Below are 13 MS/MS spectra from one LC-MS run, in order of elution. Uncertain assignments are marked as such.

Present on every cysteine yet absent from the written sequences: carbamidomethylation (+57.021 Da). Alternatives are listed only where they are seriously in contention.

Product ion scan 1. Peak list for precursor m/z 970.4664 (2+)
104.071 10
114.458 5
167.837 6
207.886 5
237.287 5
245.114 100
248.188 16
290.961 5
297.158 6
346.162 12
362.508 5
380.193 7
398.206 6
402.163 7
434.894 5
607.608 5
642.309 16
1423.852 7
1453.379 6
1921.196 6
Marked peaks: 245.114 (y2), 346.162 (y3), 642.309 (y7), 402.163 (b5), 297.158 (internal PGAA), 398.206 (internal PGAAT)
Match: GADGTPAPAASVTTTPGAATPE
Chance of being right: 60%
Other candidates: another sequence or form, probability 40%

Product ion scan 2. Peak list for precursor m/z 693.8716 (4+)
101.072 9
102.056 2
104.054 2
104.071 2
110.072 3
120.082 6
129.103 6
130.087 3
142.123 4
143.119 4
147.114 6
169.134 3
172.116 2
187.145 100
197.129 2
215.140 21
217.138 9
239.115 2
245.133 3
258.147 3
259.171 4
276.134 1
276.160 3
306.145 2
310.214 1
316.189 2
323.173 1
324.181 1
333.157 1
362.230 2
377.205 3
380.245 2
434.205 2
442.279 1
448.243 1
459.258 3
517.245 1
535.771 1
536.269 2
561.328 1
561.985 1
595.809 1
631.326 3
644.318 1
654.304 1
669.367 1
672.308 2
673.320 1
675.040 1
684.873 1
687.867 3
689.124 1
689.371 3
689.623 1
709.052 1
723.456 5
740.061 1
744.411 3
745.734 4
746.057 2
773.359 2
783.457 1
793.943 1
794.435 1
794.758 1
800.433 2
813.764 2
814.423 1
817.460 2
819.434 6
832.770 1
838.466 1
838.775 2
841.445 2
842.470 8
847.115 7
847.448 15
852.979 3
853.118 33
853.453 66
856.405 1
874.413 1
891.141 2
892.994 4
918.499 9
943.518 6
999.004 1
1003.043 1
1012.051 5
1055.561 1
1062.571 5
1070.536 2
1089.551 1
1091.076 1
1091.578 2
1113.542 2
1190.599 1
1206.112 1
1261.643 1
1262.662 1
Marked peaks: 147.114 (y1), 276.160 (y2), 377.205 (y3), 448.243 (y4), 561.328 (y5), 459.258 (y8++), 1089.551 (y10), 1190.599 (y11), 595.809 (y11++), 1261.643 (y12), 631.326 (y12++), 687.867 (y13++), 744.411 (y14++), 793.943 (y15++), 842.470 (y16++), 561.985 (y16+++), 892.994 (y17++), 943.518 (y18++), 1012.051 (y19++), 675.040 (y19+++), 1062.571 (y20++), 800.433 (y22+++), 819.434 (y23+++), 853.118 (y24+++), 215.140 (b2), 316.189 (b3), 832.770 (b24+++), 129.103 (y1-H2O), 130.087 (y1-NH3), 258.147 (y2-H2O), 1003.043 (y19-H2O++), 197.129 (b2-H2O), 1070.536 (b10-H2O), 535.771 (b10-H2O++), 187.145 (a2), 689.124 (precursor-H2O++++), 689.371 (precursor-NH3++++), 239.115 (internal TH), 276.134 (internal FQ), 306.145 (internal TGF), 310.214 (internal PVL), 333.157 (internal GFQ), 434.205 (internal TGFQ), 101.072 (imm Q), 102.056 (imm E), 110.072 (imm H), 120.082 (imm F), 536.269 (b10-H2O++ M+1), 689.623 (precursor-NH3++++ M+1), 853.453 (y24+++ M+1)
Match: TITGFQTHTTPVLLATGDRAELATEK isolated at M+1
Chance of being right: 99%
Calculated mass: 2770.4501 Da
Backbone bonds with an ion: 20 of 25

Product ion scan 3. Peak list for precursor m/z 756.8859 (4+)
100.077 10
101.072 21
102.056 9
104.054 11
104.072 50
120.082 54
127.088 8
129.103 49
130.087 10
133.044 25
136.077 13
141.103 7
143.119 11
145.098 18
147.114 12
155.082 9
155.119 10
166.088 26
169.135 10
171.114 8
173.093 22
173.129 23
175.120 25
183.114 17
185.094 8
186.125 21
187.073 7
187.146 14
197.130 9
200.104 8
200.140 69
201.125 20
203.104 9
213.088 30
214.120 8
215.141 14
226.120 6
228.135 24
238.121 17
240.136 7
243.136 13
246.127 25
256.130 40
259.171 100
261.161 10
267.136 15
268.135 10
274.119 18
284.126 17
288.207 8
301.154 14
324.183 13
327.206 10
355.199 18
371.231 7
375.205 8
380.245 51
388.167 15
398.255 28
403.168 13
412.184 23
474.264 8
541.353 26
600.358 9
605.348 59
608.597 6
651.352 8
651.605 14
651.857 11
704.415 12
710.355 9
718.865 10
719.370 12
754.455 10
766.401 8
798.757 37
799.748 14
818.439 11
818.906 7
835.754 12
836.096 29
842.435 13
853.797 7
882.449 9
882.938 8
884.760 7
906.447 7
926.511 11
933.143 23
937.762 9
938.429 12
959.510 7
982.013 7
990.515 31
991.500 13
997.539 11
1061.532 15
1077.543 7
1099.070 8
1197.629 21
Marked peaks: 175.120 (y1), 288.207 (y2), 605.348 (y5), 704.415 (y6), 990.515 (y9), 1061.532 (y10), 173.093 (b2), 474.264 (b5), 718.865 (b13++), 541.353 (y5-CH4SO), 926.511 (y9-CH4SO), 155.082 (b2-H2O), 256.130 (b3-H2O), 355.199 (b4-H2O), 710.355 (b13-NH3++), 766.401 (b14-H2O++), 145.098 (a2), 284.126 (internal PDA), 371.231 (internal KEL), 412.184 (internal PDAQ), 101.072 (imm Q), 102.056 (imm E), 104.054 (imm M), 120.082 (imm F), 719.370 (b13++ M+1)
Match: ATTVTGLEMFQKELPDAQAGDNVGM(ox)LLR isolated at M+3
Chance of being right: 90%
Calculated mass: 3020.4947 Da
Backbone bonds with an ion: 9 of 27

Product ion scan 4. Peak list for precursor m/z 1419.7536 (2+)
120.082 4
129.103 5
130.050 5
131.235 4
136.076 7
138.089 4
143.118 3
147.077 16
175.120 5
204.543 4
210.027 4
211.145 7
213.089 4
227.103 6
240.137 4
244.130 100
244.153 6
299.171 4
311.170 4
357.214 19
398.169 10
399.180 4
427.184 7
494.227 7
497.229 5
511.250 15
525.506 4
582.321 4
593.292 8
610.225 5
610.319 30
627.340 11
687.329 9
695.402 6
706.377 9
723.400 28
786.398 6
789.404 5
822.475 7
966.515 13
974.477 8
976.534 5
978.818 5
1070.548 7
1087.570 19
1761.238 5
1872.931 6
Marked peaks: 147.077 (y1), 244.130 (y2), 357.214 (y3), 966.515 (y9), 789.404 (b7), 974.477 (b9), 1087.570 (b10), 1872.931 (b17), 130.050 (y1-NH3), 227.103 (y2-NH3), 1070.548 (b10-NH3), 299.171 (internal NAI), 511.250 (internal PGENL), 610.319 (internal PGENLV), 687.329 (internal PDVDFI), 120.082 (imm F)
Match: VFDVKEANAIPDVDFIVPGENLVIPQ
Chance of being right: 90%
Calculated mass: 2837.4851 Da
Precursor mass error: +2.7 ppm
Backbone bonds with an ion: 7 of 25
Specificity: one end was not made by the enzyme

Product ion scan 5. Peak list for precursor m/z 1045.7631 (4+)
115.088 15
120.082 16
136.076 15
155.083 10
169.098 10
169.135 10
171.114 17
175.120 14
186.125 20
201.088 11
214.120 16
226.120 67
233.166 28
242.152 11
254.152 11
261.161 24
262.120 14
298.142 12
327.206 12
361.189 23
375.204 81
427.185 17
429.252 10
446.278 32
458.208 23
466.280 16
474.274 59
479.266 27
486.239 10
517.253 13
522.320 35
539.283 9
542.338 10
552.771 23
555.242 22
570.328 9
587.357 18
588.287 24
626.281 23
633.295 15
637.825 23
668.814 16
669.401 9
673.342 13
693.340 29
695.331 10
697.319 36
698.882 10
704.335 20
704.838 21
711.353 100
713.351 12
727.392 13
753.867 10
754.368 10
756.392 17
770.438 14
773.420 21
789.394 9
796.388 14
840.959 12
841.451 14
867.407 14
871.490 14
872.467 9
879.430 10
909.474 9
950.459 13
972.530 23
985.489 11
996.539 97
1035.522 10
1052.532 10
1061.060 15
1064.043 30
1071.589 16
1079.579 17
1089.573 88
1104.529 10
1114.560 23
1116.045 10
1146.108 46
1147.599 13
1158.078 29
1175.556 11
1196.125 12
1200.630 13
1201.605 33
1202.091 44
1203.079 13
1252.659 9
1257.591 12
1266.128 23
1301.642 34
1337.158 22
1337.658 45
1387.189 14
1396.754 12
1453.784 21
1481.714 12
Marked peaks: 466.280 (y3), 909.474 (y7), 1079.579 (y9), 1481.714 (y12), 841.451 (y14++), 1035.522 (y17++), 1064.043 (y18++), 1114.560 (y19++), 1158.078 (y20++), 1201.605 (y21++), 1266.128 (y22++), 1301.642 (y23++), 1337.158 (y24++), 458.208 (b4), 711.353 (b7), 879.430 (b9), 1257.591 (y22-NH3++), 693.340 (b7-H2O), 242.152 (internal AAV), 254.152 (internal PGV), 298.142 (internal PAE), 427.185 (internal PAEE), 479.266 (internal PQPGV), 555.242 (internal PAEEAG), 136.076 (imm Y), 1337.658 (y24++ M+1)
Match: MTPQPGVPAEEAGAAVAAESSTGTWTTVWTDGLTNLDRYK isolated at M+1
Chance of being right: 90%
Calculated mass: 4177.9903 Da
Backbone bonds with an ion: 16 of 39

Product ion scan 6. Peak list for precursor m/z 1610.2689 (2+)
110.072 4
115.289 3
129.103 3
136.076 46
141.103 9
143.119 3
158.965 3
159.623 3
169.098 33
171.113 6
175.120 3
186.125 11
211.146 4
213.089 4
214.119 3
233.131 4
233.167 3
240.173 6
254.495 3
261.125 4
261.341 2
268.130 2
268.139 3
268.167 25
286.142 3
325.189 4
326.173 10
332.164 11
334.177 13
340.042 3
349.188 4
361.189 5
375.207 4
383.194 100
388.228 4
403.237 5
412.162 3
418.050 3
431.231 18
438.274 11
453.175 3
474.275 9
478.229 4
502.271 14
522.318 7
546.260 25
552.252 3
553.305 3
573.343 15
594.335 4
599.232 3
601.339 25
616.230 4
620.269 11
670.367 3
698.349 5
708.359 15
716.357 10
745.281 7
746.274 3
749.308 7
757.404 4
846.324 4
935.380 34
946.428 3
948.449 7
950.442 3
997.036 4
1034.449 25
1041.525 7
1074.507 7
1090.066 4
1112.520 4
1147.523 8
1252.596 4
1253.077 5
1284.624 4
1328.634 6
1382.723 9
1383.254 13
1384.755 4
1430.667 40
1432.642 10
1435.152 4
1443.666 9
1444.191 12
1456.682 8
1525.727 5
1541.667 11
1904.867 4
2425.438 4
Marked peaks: 620.269 (y5), 749.308 (y6), 935.380 (y8), 1034.449 (y9), 1147.523 (y10), 1430.667 (y12), 1252.596 (y22++), 1443.666 (y26++), 171.113 (b2), 334.177 (b3), 431.231 (b4), 502.271 (b5), 601.339 (b6), 716.357 (b7), 1041.525 (b10), 1541.667 (y13-NH3), 1435.152 (y26-NH3++), 698.349 (b7-H2O), 143.119 (a2), 403.237 (a4), 474.275 (a5), 573.343 (a6), 268.167 (internal PAV), 286.142 (internal AVD), 326.173 (internal DPL), 332.164 (internal YPA), 383.194 (internal PAVD), 453.175 (internal GEEH), 110.072 (imm H), 136.076 (imm Y)
Match: GIYPAVDPLDSTSTMLQPWIVGEEHYETA
Chance of being right: 90%
Calculated mass: 3218.5118 Da
Precursor mass error: +3.6 ppm
Backbone bonds with an ion: 13 of 28
Specificity: one end was not made by the enzyme

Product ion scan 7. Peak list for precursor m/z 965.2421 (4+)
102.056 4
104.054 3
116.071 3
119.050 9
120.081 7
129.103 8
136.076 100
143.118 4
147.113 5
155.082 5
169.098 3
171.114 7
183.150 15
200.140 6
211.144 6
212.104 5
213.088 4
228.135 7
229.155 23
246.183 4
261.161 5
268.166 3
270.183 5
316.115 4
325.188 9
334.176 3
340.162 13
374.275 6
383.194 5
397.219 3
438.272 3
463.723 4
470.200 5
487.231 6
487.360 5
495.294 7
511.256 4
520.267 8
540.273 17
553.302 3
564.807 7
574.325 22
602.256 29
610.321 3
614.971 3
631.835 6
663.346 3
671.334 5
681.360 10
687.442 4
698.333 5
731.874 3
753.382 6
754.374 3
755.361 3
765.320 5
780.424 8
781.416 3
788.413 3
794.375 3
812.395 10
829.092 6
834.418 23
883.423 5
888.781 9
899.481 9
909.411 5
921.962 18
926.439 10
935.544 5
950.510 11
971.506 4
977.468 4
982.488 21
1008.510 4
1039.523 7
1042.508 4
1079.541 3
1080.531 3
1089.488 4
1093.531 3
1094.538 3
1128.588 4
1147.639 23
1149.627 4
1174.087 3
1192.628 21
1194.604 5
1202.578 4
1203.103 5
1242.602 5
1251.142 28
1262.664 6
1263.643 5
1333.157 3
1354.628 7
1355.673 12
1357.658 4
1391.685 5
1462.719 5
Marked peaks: 147.113 (y1), 246.183 (y2), 374.275 (y3), 487.360 (y4), 687.442 (y6), 935.544 (y8), 1147.639 (y10), 574.325 (y10++), 1262.664 (y11), 631.835 (y11++), 1391.685 (y12), 1462.719 (y13), 731.874 (y13++), 788.413 (y14++), 950.510 (y17++), 1174.087 (y21++), 1251.142 (y23++), 834.418 (y23+++), 888.781 (y24+++), 171.114 (b2), 228.135 (b3), 495.294 (b6), 681.360 (b8), 780.424 (b9), 982.488 (b11), 1079.541 (b12), 1192.628 (b13), 1355.673 (b14), 129.103 (y1-H2O), 229.155 (y2-NH3), 1242.602 (y23-NH3++), 663.346 (b8-H2O), 143.118 (a2), 200.140 (a3), 155.082 (internal GP), 183.150 (internal PL-CO), 211.144 (internal PL), 212.104 (internal GGP), 213.088 (internal DP), 268.166 (internal GPL), 316.115 (internal AED), 325.188 (internal PLN), 340.162 (internal PGGQ), 438.272 (internal PLNL), 487.231 (internal PGGQF), 602.256 (internal PGGQFD), 102.056 (imm E), 120.081 (imm F), 136.076 (imm Y)
Match: VAGGPLGEVSDPIYPGGQFDPLNLAEDPDTFAELKVK isolated at M+2
Chance of being right: 98%
Calculated mass: 3854.9255 Da
Backbone bonds with an ion: 22 of 36

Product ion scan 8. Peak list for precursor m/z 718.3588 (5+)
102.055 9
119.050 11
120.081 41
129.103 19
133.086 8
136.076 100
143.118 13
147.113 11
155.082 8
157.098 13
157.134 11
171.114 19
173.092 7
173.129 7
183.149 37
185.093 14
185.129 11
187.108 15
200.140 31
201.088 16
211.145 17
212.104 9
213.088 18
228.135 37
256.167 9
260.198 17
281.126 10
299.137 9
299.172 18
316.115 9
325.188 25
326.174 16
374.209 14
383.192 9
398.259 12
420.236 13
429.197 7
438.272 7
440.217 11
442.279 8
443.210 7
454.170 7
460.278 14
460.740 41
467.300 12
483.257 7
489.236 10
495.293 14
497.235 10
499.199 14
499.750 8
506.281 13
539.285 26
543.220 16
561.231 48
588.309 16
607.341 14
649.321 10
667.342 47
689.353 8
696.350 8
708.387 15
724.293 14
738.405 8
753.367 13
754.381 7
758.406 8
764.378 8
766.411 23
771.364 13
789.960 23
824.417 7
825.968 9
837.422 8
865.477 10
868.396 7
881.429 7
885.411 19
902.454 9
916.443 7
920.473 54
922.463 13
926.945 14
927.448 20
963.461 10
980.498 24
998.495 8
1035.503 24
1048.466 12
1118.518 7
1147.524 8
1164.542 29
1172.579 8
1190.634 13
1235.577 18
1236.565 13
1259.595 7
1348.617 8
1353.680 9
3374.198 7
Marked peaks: 147.113 (y1), 260.198 (y2), 460.278 (y4), 607.341 (y5), 708.387 (y6), 920.473 (y8), 460.740 (y8++), 1035.503 (y9), 1164.542 (y10), 1235.577 (y11), 837.422 (y15++), 171.114 (b2), 228.135 (b3), 495.293 (b6), 667.342 (b8), 766.411 (b9), 865.477 (b10), 980.498 (b11), 1190.634 (b13), 129.103 (y1-H2O), 902.454 (y8-H2O), 1147.524 (y10-NH3), 649.321 (b8-H2O), 143.118 (a2), 200.140 (a3), 467.300 (a6), 155.082 (internal GP), 157.134 (internal LA-CO), 173.092 (internal AE-CO), 183.149 (internal PL-CO), 185.093 (internal DP-CO), 185.129 (internal LA), 201.088 (internal AE), 211.145 (internal PL), 212.104 (internal GGP), 213.088 (internal DP), 299.137 (internal PGGS), 316.115 (internal AED), 325.188 (internal GGPL), 326.174 (internal DPI), 374.209 (internal PIY), 383.192 (internal PLGD), 429.197 (internal DVVD), 489.236 (internal DPIY), 561.231 (internal PGGSFD), 102.055 (imm E), 120.081 (imm F), 136.076 (imm Y)
Match: VAGGPLGDVVDPIYPGGSFDPLN(deam)LAEDPDTFAELK isolated at M+1
Chance of being right: 60%
Other candidates: VAGGPLGDVVDPIYPGGSFDPLNLAEDPDTFAELK isolated at M+2, probability 30%
Deamidation and a 13C precursor both add about 1 Da.

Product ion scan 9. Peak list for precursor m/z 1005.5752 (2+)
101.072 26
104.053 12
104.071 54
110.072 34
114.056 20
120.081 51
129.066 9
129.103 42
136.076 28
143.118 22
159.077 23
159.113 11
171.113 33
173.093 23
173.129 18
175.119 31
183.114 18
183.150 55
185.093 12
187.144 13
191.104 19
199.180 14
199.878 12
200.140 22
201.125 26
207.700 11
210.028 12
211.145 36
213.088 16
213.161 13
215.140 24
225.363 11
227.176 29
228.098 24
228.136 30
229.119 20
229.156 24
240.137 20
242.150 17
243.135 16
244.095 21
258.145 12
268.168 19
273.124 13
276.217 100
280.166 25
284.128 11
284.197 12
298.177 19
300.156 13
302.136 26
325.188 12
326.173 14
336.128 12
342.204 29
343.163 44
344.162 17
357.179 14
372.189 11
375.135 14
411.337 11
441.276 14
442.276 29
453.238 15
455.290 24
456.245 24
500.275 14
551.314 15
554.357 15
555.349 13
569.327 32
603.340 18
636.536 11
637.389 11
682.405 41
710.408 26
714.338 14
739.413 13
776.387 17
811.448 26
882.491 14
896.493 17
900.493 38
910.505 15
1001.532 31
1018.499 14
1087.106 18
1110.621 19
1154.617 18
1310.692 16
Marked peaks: 191.104 (y2), 603.340 (y6), 900.493 (y9), 1001.532 (y10), 228.136 (b2), 343.163 (b3), 456.245 (b4), 569.327 (b5), 682.405 (b6), 1110.621 (b10), 173.093 (y2-H2O), 302.136 (y3-H2O), 882.491 (y9-H2O), 551.314 (b5-H2O), 200.140 (a2), 258.145 (internal SLG), 280.166 (internal VTP-H2O), 284.197 (internal LGL), 298.177 (internal VTP), 300.156 (internal GLE), 342.204 (internal DLL), 101.072 (imm Q)
Match: VQDLLLLDVTPLSLGLETA
Chance of being right: 99%
Calculated mass: 2009.1296 Da
Precursor mass error: +3.1 ppm
Backbone bonds with an ion: 9 of 18
Specificity: one end was not made by the enzyme

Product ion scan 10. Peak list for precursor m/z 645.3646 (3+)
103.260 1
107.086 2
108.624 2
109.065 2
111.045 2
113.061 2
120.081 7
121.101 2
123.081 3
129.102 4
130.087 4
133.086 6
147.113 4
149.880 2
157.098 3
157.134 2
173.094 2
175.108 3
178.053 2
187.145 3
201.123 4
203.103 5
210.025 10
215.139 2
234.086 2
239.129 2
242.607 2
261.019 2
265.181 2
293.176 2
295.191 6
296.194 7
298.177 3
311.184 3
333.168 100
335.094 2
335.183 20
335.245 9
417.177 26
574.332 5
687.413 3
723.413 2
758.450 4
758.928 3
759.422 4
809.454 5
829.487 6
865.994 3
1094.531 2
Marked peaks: 147.113 (y1), 574.332 (y7), 687.413 (y8), 758.450 (y9), 829.487 (y10), 723.413 (y16++), 758.928 (y17++), 809.454 (y18++), 865.994 (y19++), 203.103 (b2), 129.102 (y1-H2O), 130.087 (y1-NH3), 298.177 (b3-H2O), 175.108 (a2)
Match: TTLTAALTM(ox)ALAAIGGGAGKK isolated at M+1
Chance of being right: 90%
Calculated mass: 1932.0714 Da
Backbone bonds with an ion: 9 of 20

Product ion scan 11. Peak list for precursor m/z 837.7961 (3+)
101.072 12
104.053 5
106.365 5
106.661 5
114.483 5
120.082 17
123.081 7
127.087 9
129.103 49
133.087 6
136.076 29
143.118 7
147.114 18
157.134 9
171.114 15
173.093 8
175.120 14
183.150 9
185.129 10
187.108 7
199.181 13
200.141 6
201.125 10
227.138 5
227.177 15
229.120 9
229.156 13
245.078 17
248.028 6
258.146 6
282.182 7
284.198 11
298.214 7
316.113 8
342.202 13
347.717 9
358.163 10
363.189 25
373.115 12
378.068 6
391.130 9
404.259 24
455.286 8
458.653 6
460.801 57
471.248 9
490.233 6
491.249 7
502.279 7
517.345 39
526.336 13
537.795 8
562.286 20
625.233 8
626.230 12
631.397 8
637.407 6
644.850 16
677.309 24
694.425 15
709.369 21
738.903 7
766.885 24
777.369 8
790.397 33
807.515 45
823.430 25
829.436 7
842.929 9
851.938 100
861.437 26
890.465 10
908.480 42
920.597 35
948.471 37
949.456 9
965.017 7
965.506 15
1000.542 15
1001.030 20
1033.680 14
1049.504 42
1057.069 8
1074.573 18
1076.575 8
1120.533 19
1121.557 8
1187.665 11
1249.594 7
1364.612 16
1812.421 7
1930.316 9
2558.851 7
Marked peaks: 147.114 (y1), 363.189 (y3), 491.249 (y4), 562.286 (y5), 677.309 (y6), 790.397 (y7), 861.437 (y8), 948.471 (y9), 1049.504 (y10), 1249.594 (y12), 1364.612 (y13), 171.114 (b2), 284.198 (b3), 526.336 (b5), 694.425 (b7), 347.717 (b7++), 807.515 (b8), 404.259 (b8++), 920.597 (b9), 460.801 (b9++), 1033.680 (b10), 517.345 (b10++), 631.397 (b12++), 129.103 (y1-H2O), 258.146 (y2-H2O), 173.093 (y3-H2O++), 143.118 (a2), 157.134 (internal AI-CO), 185.129 (internal AI), 199.181 (internal IL-CO), 201.125 (internal LD-CO), 227.177 (internal IL), 229.120 (internal LD), 245.078 (internal DE), 282.182 (internal PAI), 298.214 (internal AIL), 316.113 (internal DEA), 342.202 (internal LLD), 358.163 (internal LDE), 455.286 (internal LLLD), 471.248 (internal LLDE), 101.072 (imm Q)
Match: AVLKNPAILLLDEATSALDAQSEK isolated at M+1
Chance of being right: 99%
Calculated mass: 2509.3639 Da
Backbone bonds with an ion: 18 of 23

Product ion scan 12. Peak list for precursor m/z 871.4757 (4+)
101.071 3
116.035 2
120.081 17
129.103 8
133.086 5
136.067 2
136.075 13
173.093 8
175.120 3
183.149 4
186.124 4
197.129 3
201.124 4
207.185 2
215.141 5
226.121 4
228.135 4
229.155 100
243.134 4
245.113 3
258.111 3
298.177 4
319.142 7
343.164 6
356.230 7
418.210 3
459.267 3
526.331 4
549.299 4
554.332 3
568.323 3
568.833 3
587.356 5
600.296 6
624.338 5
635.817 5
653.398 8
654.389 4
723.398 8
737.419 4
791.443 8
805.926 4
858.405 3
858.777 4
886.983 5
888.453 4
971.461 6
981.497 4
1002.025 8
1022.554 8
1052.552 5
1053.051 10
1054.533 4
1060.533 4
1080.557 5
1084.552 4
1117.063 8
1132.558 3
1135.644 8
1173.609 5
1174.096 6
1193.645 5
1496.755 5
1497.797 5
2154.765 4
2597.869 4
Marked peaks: 587.356 (y5), 791.443 (y7), 737.419 (y13++), 886.983 (y16++), 1002.025 (y18++), 1052.552 (y19++), 1117.063 (y20++), 1173.609 (y21++), 356.230 (b4), 554.332 (b6), 653.398 (b7), 1022.554 (b12), 1135.644 (b13), 568.323 (b13++), 129.103 (y1-H2O), 120.081 (b3-H2O++), 526.331 (a6), 228.135 (internal AGV), 298.177 (internal VPT), 1053.051 (y19++ M+1)
Match: KAGVPTVPGSAGLIETTEEAVRVANEIGFPVMIK isolated at M+2
Chance of being right: 90%
Calculated mass: 3479.8698 Da
Backbone bonds with an ion: 12 of 33

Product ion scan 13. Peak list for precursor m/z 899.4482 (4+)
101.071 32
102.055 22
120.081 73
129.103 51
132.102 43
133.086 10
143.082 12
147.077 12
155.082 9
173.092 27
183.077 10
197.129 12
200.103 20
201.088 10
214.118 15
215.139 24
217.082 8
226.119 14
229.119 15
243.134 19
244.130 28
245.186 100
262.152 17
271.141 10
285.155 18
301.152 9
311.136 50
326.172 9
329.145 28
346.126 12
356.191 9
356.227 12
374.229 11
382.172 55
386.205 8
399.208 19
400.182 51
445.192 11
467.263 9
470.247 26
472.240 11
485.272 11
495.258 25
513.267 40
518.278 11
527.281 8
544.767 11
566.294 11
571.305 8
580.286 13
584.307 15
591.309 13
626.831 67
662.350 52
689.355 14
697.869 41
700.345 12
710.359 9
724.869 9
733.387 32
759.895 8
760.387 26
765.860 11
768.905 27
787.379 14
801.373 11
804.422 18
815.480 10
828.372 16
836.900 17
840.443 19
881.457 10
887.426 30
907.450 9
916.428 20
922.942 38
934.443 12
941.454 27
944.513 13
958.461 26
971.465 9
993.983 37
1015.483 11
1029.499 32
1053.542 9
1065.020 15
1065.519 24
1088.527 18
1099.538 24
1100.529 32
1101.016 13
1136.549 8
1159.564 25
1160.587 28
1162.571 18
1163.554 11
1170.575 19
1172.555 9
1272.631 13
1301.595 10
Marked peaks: 262.152 (y2), 399.208 (y3), 470.247 (y4), 840.443 (y7), 971.465 (y8), 1099.538 (y10), 1170.575 (y11), 1301.595 (y12), 765.860 (y14++), 801.373 (y15++), 836.900 (y16++), 887.426 (y17++), 922.942 (y18++), 958.461 (y19++), 993.983 (y20++), 1029.499 (y21++), 1065.020 (y22++), 710.359 (y22+++), 1100.529 (y23++), 356.227 (b3), 881.457 (b8), 1053.542 (b10), 527.281 (b10++), 591.309 (b11++), 626.831 (b12++), 662.350 (b13++), 697.869 (b14++), 733.387 (b15++), 768.905 (b16++), 804.422 (b17++), 566.294 (y5-NH3), 828.372 (y16-NH3++), 1162.571 (y25-H2O++), 518.278 (b10-H2O++), 689.355 (b14-NH3++), 724.869 (b15-NH3++), 759.895 (b16-H2O++), 760.387 (b16-NH3++), 200.103 (internal AGA), 214.118 (internal AAA), 226.119 (internal ATA-H2O), 244.130 (internal ATA), 271.141 (internal AQA), 285.155 (internal AAAA), 301.152 (internal TAQ), 326.172 (internal PVE), 101.071 (imm Q), 102.055 (imm E), 1065.519 (y22++ M+1)
Match: KLNPVEEATAQAAAAAAAAATAATQMAGAMQEIAHSR isolated at M+1
Chance of being right: 99%
Calculated mass: 3592.7726 Da
Backbone bonds with an ion: 24 of 36

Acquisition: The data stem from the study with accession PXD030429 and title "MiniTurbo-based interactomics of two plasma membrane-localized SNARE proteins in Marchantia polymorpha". Source species: Marchantia polymorpha. The proteins were cleaved with trypsin. Instrument and fragmentation method: Q Exactive, HCD.